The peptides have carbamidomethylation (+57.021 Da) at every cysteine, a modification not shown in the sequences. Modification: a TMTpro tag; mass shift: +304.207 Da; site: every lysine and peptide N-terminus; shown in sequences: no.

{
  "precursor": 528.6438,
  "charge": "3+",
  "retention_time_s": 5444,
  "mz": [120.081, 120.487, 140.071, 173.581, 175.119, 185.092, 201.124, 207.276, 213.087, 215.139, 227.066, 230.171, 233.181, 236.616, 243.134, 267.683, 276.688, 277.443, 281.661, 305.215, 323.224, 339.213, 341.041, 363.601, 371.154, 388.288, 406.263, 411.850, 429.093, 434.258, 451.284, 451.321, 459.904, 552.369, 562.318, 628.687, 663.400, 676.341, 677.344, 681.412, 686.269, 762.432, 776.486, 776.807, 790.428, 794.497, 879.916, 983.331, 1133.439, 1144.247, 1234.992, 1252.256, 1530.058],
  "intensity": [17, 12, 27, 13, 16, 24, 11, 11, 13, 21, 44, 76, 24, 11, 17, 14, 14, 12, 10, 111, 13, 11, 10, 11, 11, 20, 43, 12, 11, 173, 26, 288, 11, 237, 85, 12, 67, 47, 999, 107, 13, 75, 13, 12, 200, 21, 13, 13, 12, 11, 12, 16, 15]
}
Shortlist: {"EQDLLETK": "99%"}
Mods: only the fixed ones; Calculated mass: 1582.9063 Da; Bond coverage: 7 of 7; Source protein: Leucine zipper putative tumor suppressor 1 (Lzts1, Q8CFC9); Protein's organism: Rattus norvegicus; Neutral mass: 1582.910 Da; Order not fixed by the main ion series: none
Peak annotations: [(451.32, "y1"), (552.37, "y2"), (276.69, "y2²⁺"), (681.41, "y3"), (794.50, "y4"), (434.26, "b1"), (562.32, "b2"), (677.34, "b3"), (790.43, "b4"), (267.68, "y2-H2O²⁺"), (663.40, "y3-H2O"), (776.49, "y4-H2O"), (406.26, "a1"), (762.43, "a4"), (215.14, "int LE-CO"), (243.13, "int LE"), (305.22, "intact tag")]

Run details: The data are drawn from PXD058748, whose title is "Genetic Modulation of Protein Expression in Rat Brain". Source species: Rattus norvegicus. Recorded for this sample: material: whole brain. Enzyme: trypsin. Tandem mass spectra were obtained on Orbitrap Fusion by means of HCD fragmentation.